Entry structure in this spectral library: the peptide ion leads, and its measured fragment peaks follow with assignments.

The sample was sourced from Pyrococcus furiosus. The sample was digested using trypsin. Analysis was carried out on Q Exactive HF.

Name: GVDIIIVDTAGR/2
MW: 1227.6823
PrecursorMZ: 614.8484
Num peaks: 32
110.071 10
120.081 11
123.081 6
129.102 45 a2
130.086 8
133.065 11
136.076 21
157.097 35 b2
165.056 6
175.119 13 y1
187.144 6
201.123 37 DI-CO internal
206.600 85
227.176 5 II internal
229.119 10 DI internal
272.124 100 b3
303.530 6
340.187 8
357.214 26 a4
385.209 28 b4
404.234 52
431.883 6
498.287 6 b5
519.251 11 y5
597.316 6
618.319 43 y6
689.115 7
731.404 82 y7
732.398 12
844.486 45 y8
957.576 6 y9
1072.594 6 y10
Chance of being right: 99%

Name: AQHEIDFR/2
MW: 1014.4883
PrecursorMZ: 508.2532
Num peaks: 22
110.072 45 immonium H
114.413 4
120.081 7 immonium F
136.075 9
140.575 4
156.114 4
166.051 4
175.119 24 y1
183.076 6 b2-NH3
200.104 6 b2
206.606 68
249.098 6 HE-H2O internal
267.109 15 HE internal
322.188 100 y2
337.163 5 b3
408.703 17 y6^2
437.214 5 y3
464.220 5 y7-NH3^2
495.221 8 HEID internal
550.295 5 y4
679.341 24 y5
816.400 15 y6
Chance of being right: 99%

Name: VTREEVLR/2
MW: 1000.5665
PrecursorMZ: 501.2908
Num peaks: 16
115.087 4
158.092 4 y1-NH3
175.118 22 y1
205.747 100
206.002 39
206.417 3
225.152 3
481.671 3
516.319 4 y4
573.020 3
615.305 6 b5
645.353 7 y5
714.374 14 b6
784.437 5 y6-NH3
799.474 4
827.448 4 b7
Chance of being right: 99%

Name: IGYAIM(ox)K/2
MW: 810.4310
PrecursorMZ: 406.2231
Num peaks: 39
110.072 92
113.071 6
120.082 7
123.118 9
129.102 50 y1-H2O
130.086 25 y1-NH3
136.076 45 immonium Y
143.118 8 a2
147.113 23 y1
156.077 8
169.098 9
171.115 6 b2
185.129 5
202.108 5
204.152 6
206.642 100
207.115 6
210.026 8
221.092 7
223.430 5
230.151 10 y2-CH4SO
251.104 6
256.192 6
262.140 13
266.161 13
270.169 9
284.173 30
292.130 32 GYA internal
294.149 31 y2
356.741 11
376.227 5
397.259 7
414.270 7 y4-CH4SO
478.271 11 y4
634.358 23 y6-CH4SO
698.359 23 y6
706.344 10
802.594 7
815.642 6
Chance of being right: 99%

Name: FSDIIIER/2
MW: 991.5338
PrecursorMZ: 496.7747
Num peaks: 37
115.018 4
120.081 57 immonium F
121.950 4
123.080 4
133.065 7
143.119 6
150.931 4
165.055 6
171.149 6
175.120 27 y1
187.142 69
205.737 100
206.126 44
207.113 8 a2
215.119 13
248.153 4
299.166 4
303.534 8
304.163 5 y2
328.185 4
345.105 10
350.136 6 b3
430.186 4
434.217 9
456.758 5
467.231 7
474.270 4
530.331 7 y4
535.383 4
580.311 21
643.410 5 y5
665.360 20
672.320 10
758.438 15 y6
778.446 18
845.471 4 y7
893.480 5
Chance of being right: 99%